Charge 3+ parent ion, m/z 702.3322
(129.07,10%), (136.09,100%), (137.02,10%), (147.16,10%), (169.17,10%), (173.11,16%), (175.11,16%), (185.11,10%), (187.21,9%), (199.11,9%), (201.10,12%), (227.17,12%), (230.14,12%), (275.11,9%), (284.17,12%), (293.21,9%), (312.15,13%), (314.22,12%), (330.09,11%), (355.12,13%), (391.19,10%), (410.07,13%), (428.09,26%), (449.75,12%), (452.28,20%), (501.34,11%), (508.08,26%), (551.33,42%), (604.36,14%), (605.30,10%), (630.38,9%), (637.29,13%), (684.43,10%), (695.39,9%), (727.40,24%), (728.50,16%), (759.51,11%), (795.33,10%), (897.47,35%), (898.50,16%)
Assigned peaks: -
Leading candidate: unknown

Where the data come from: The sample is from Mus musculus. These spectra were measured on Orbitrap Fusion Lumos. Fragments were measured at unit resolution, so match them within 0.5 m/z.